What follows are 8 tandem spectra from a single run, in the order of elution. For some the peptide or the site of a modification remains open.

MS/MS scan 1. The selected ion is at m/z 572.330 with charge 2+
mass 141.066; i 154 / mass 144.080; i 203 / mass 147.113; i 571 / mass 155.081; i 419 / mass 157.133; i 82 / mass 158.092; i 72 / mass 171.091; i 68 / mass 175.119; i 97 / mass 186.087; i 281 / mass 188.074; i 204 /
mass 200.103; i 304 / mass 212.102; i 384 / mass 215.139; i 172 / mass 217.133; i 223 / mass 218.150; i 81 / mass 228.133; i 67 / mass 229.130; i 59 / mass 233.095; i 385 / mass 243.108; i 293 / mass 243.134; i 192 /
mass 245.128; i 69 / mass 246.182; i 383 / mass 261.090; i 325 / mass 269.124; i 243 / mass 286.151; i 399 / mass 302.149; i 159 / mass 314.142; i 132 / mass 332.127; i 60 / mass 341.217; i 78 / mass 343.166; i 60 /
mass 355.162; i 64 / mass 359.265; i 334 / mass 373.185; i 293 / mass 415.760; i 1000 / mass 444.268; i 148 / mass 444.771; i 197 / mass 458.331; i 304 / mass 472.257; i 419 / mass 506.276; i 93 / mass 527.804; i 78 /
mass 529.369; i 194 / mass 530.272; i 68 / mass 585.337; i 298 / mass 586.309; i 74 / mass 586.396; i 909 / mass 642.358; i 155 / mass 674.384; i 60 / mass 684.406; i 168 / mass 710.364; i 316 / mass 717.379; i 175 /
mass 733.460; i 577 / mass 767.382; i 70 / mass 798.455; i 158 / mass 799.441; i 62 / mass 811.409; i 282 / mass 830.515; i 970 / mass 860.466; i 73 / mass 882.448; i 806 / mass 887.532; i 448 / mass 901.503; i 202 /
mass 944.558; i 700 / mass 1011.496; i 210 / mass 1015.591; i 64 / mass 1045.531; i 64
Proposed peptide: AGAGGPFGAVIVK
P(correct): 0.99
Close rivals: none close
Cleavages seen: 11 of 12; Measured neutral mass: 1142.645 Da; Order not fixed by the main ion series: A1-G2
Peaks accounted for: 415.760 y8^2, 830.515 y8, 586.396 y6, 944.558 y10, 733.460 y7, 147.113 y1, 887.532 y9, 155.081 int. GP, 472.257 int. PFGAV, 286.151 a5, 212.102 int. GGP, 246.182 y2, 359.265 y3, 458.331 y4, 200.103 b3, 585.337 int. PFGAVI, 373.185 int. PFGA, 243.108 int. GAGG, 186.087 int. GAG, 217.133 int. PF-28, 529.369 y5, 302.149 int. GPF, 444.268 y9^2, 314.142 b5, 341.217 int. GAVI, 767.382 b10-18, 245.128 int. PF, 228.133 int. GAV, 1015.591 y11

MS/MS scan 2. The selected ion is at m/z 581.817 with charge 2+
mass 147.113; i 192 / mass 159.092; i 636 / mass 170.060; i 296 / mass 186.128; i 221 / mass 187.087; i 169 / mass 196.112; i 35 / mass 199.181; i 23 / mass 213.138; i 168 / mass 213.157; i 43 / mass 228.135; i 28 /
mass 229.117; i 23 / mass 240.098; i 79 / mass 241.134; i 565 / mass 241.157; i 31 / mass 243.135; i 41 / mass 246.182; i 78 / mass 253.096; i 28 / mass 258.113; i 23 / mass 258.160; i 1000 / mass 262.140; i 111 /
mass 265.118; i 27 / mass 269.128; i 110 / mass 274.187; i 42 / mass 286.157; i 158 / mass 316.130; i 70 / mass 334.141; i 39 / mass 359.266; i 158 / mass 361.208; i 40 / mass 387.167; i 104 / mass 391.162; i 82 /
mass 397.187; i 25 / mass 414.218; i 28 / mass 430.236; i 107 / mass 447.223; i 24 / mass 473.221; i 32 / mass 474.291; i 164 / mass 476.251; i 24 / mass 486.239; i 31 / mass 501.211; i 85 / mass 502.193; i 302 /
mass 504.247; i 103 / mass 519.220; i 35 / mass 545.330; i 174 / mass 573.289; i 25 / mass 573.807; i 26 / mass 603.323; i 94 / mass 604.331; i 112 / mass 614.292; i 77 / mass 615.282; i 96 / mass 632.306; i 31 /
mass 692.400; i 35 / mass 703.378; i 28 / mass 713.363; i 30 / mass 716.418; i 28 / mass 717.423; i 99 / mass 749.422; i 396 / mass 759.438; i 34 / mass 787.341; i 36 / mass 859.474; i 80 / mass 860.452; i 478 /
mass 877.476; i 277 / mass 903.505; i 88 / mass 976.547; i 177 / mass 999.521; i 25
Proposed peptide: WVQGFADLVK
P(correct): 0.99
Close rivals: none close
Cleavages seen: 9 of 9; Measured neutral mass: 1161.619 Da; Order not fixed by the main ion series: none
Peaks accounted for: 258.160 a2, 159.092 imm(W), 860.452 y8-17, 749.422 y7, 877.476 y8, 147.113 y1, 976.547 y9, 545.330 y5, 474.291 y4, 286.157 b2, 359.266 y3, 430.236 y8-18^2, 391.162 int. GFAD, 859.474 y8-18, 246.182 y2, 334.141 int. FAD, 787.341 b7-17, 692.400 y6, 228.135 int. VQ, 414.218 b3, 397.187 b3-17, 447.223 int. FADL, 229.117 int. DL

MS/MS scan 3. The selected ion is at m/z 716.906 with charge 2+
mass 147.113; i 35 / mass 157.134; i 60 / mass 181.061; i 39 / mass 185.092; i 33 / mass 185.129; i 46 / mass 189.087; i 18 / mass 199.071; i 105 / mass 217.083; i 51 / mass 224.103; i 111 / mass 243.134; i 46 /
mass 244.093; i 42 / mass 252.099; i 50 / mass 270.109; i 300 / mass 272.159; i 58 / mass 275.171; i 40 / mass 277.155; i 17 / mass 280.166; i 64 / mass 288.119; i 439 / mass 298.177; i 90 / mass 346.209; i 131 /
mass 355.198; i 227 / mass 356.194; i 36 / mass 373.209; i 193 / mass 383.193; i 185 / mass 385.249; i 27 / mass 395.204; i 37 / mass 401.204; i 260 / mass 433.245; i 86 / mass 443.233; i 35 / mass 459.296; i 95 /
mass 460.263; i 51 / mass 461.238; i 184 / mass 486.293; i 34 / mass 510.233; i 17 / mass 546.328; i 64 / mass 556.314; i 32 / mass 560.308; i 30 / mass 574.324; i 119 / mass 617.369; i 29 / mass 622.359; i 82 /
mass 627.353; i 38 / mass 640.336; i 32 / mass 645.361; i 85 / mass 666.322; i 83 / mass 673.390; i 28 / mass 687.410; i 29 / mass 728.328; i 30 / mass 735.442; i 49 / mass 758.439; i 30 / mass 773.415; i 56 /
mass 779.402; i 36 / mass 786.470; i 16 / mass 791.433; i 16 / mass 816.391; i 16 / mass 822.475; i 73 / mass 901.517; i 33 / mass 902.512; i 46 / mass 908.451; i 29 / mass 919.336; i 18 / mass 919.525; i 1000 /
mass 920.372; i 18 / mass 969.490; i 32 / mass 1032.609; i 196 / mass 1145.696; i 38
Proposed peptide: ESAIIPSLYIAQK
P(correct): 0.99
Close rivals: none close
Cleavages seen: 11 of 12; Measured neutral mass: 1431.797 Da; Order not fixed by the main ion series: E1-S2
Peaks accounted for: 919.525 y8, 288.119 b3, 270.109 b3-18, 401.204 b4, 1032.609 y9, 373.209 a4, 383.193 b4-18, 461.238 int. PSLY, 346.209 y3, 574.324 int. PSLYI, 199.071 b2-18, 459.296 y4, 298.177 int. IPS, 645.361 int. PSLYIA, 622.359 y5, 822.475 y7, 280.166 int. IPS-18, 157.134 int. AI-28, 272.159 int. SAI, 460.263 y8^2, 217.083 b2, 735.442 y6, 185.129 int. AI, 275.171 y2, 1145.696 y10, 147.113 y1, 901.517 y8-18, 185.092 int. PS, 189.087 a2, 277.155 int. LY

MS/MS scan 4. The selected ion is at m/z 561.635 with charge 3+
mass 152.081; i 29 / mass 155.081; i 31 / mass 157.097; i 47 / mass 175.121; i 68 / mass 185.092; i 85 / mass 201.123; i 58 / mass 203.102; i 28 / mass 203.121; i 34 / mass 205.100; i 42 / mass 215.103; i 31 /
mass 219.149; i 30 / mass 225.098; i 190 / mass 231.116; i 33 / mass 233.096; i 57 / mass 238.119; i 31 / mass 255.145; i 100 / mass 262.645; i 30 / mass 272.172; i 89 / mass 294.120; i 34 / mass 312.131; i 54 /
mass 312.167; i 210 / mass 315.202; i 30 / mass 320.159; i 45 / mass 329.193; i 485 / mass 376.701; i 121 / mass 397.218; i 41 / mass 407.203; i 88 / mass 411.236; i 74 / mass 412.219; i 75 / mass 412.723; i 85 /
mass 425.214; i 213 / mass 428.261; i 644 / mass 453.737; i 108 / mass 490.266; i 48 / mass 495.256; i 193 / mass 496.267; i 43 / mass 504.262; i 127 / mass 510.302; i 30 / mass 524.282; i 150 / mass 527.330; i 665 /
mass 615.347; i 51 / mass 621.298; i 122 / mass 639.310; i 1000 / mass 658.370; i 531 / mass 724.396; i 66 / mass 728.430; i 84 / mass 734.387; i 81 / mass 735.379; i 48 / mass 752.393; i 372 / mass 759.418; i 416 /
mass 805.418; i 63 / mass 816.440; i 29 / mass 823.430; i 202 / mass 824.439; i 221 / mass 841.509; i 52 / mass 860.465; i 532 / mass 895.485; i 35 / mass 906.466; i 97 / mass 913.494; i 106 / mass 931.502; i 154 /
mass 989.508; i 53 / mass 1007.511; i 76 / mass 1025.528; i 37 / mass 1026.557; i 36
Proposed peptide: HSSIVDLATTMVVGPR
P(correct): 0.99
Close rivals: none close
Cleavages seen: 14 of 15; Measured neutral mass: 1681.883 Da; Order not fixed by the main ion series: H1-S2
Peaks accounted for: 639.310 b6, 527.330 y5, 428.261 y4, 860.465 y8, 658.370 y6, 329.193 y3, 759.418 y7, 752.393 b7, 425.214 b4, 312.167 y3-17, 823.430 b8, 225.098 b2, 931.502 y9, 524.282 b5, 504.262 b10-18^2, 621.298 b6-18, 376.701 b7^2, 453.737 b9-18^2, 913.494 y9-18, 255.145 y2-17, 906.466 b9-18, 272.172 y2, 407.203 b4-18, 185.092 int. TT-18, 734.387 b7-18, 1007.511 b10-18, 412.219 b8^2, 411.236 y4-17, 175.121 y1, 724.396 a7, 805.418 b8-18, 201.123 int. SI, 233.096 int. TM, 312.131 b3, 157.097 int. VG, 320.159 b6^2, 205.100 int. TM-28, 397.218 a4, 1025.528 b10, 203.121 int. MV-28, 294.120 b3-18, 231.116 int. MV, 215.103 int. VD, 155.081 int. GP, 510.302 y5-17, 262.645 b5^2, 203.102 int. TT

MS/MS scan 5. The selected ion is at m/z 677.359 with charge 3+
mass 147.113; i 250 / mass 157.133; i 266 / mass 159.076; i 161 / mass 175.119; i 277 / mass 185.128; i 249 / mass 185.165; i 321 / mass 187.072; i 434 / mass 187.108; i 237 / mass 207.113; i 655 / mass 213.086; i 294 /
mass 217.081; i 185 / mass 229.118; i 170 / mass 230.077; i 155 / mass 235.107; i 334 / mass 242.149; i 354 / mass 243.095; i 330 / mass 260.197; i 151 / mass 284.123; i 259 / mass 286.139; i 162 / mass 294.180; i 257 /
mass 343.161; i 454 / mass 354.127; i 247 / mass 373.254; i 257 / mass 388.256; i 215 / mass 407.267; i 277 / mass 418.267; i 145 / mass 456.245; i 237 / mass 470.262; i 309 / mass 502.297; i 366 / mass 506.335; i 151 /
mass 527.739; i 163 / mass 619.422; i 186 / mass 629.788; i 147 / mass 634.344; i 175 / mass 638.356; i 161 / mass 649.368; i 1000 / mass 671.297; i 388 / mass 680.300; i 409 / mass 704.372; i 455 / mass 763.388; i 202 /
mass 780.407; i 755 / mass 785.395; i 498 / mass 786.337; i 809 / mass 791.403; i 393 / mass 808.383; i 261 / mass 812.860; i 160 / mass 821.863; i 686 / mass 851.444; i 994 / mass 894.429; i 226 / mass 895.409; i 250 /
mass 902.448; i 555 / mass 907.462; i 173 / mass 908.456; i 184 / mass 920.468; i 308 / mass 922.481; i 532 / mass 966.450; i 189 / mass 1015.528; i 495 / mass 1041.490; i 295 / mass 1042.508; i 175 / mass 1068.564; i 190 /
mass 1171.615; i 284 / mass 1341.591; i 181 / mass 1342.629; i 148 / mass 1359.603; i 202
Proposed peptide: LPPVLVGTFGEESGMQGALK
P(correct): 0.90
Close rivals: none close
Cleavages seen: 8 of 19; Measured neutral mass: 2029.055 Da; Order not fixed by the main ion series: L1-V4, L5-V6, G7-E11, G14-Q16, G17-A18
Peaks accounted for: 902.448 y9-18, 704.372 y7, 791.403 y8, 920.468 y9, 407.267 b4, 147.113 y1, 388.256 y4, 619.422 b6, 260.197 y2

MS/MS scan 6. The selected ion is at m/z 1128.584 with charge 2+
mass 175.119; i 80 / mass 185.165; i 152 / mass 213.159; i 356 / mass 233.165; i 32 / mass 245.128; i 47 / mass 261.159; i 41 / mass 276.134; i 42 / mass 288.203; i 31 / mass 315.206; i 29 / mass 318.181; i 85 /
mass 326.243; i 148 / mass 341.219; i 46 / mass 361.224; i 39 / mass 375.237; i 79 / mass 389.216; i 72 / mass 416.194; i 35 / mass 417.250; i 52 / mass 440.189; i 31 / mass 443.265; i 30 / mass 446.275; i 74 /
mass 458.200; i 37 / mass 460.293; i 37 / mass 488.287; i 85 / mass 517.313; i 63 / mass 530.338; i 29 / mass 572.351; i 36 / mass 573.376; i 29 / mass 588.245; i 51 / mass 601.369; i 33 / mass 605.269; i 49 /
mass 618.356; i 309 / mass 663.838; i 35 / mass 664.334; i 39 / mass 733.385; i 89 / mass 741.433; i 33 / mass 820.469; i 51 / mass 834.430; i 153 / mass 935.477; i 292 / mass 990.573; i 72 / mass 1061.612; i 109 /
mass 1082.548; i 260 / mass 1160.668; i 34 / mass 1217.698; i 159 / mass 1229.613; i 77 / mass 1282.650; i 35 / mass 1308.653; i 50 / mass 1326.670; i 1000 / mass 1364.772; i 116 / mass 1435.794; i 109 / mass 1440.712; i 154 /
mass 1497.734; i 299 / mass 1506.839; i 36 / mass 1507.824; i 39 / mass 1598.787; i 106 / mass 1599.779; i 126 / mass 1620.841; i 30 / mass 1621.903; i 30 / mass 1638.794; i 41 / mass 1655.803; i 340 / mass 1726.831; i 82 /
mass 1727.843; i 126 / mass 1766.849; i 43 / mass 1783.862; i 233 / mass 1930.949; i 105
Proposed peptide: LVIFGAGTGNPFFTTDTAASLR
P(correct): 0.70
Close rivals: IVIFGAGTGNPFFTTDTAASLR 0.25
Measured neutral mass: 2255.153 Da
Peaks accounted for, assuming the first: 1326.670 y12, 213.159 b2, 1655.803 y16, 618.356 y6, 1497.734 y14, 935.477 y9, 1082.548 y10, 1783.862 y18, 1440.712 y13, 834.430 y8, 185.165 a2, 326.243 b3, 1727.843 y17+i, 1599.779 y15+i, 1598.787 y15, 1930.949 y19, 733.385 y7, 318.181 int. IFG, 1726.831 y17, 175.119 y1, 375.237 y3, 1229.613 y11, 446.275 y4, 389.216 int. IFGA, 517.313 y5, 417.250 int. VIFG, 1308.653 y12-18, 245.128 int. PF, 1766.849 y18-17, 276.134 int. FGA, 261.159 int. IF, 664.334 y12^2+i, 416.194 int. GNPF, 663.838 y12^2, 601.369 b6, 741.433 b8-18, 233.165 int. IF-28, 288.203 y2, 573.376 a6, 530.338 b5

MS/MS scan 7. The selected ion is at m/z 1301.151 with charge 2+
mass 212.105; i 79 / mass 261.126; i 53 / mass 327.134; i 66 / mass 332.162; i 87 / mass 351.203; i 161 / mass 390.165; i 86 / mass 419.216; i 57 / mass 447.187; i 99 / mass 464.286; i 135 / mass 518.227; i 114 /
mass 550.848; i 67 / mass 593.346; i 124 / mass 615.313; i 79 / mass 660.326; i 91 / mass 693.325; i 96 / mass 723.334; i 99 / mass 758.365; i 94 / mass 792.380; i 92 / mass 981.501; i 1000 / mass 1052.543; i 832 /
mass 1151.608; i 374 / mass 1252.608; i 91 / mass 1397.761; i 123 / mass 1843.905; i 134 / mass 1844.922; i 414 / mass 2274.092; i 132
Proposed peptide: LSVDAGTNPFSDFVVAPYEQIGFK
P(correct): 0.90
Close rivals: none close
Cleavages seen: 7 of 23; Measured neutral mass: 2600.287 Da; Order not fixed by the main ion series: L1-N8, P9-D12, F13-V14, P17-Q20, G22-K24
Peaks accounted for: 981.501 y8, 1052.543 y9, 1151.608 y10, 351.203 y3, 464.286 y4, 1843.905 y16, 1397.761 y12, 518.227 int. PYEQ, 447.187 int. PFSD, 693.325 int. PFSDFV, 758.365 b8, 332.162 int. PFS, 390.165 int. PYE, 212.105 int. NP

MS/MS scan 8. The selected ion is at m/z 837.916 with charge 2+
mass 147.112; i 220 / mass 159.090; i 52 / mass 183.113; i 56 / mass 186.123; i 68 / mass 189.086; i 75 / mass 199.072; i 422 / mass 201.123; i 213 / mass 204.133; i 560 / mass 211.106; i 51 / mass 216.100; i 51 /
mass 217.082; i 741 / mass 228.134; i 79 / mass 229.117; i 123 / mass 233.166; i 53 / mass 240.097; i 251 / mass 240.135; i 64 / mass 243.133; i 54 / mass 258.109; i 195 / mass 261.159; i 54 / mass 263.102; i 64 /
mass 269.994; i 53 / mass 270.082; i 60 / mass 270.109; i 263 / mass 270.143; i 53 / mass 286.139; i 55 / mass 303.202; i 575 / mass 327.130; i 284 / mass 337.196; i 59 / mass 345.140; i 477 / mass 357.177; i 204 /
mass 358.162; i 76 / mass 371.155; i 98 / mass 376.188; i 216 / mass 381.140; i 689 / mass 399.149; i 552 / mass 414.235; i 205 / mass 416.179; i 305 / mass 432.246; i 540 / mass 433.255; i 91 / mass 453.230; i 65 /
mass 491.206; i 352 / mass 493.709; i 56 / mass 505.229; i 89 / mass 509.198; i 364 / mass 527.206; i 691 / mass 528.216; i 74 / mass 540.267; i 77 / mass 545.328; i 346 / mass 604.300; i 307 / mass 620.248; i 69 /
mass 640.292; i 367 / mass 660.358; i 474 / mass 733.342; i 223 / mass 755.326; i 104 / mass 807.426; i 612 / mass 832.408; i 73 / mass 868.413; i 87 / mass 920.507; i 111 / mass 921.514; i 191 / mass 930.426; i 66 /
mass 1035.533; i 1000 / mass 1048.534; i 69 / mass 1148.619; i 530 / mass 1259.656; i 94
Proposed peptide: [Gln->pyro-Glu]-QASEQIDLFDIEVGK
P(correct): 0.99
Close rivals: none close
Cleavages seen: 12 of 14; Measured neutral mass: 1673.817 Da; Order not fixed by the main ion series: Q1-S3
Peaks accounted for: 1035.533 y9, 217.082 int. SE, 527.206 b5, 381.140 b4-18, 807.426 y7, 303.202 y3, 204.133 y2, 399.149 b4, 432.246 y4, 1148.619 y10, 345.140 int. SEQ, 660.358 y6, 199.072 int. SE-18, 640.292 b6, 509.198 b5-18, 545.328 y5, 416.179 int. ASEQ, 327.130 int. SEQ-18, 270.109 b3, 240.097 int. EQ-18, 147.112 y1, 376.188 int. DLF, 201.123 int. ID-28, 414.235 y4-18, 357.177 int. QID, 258.109 int. EQ, 229.117 int. ID, 920.507 y8, 755.326 b7, 371.155 a4, 1259.656 y11-17, 505.229 int. FDIE, 868.413 b8, 358.162 int. DIE, 189.086 int. SE-28, 186.123 y2-18, 263.102 int. FD, 286.139 int. EVG, 261.159 int. LF, 243.133 int. IE, 233.166 int. LF-28

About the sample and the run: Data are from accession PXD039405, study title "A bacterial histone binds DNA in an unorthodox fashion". Experimental condition: organism: Bdellovibrio bacteriovorus; material: cells; extract: whole cell extract; method: Q Exactive, HCD, 120 min gradient. For digestion, trypsin was used. Which fragmentation method? HCD.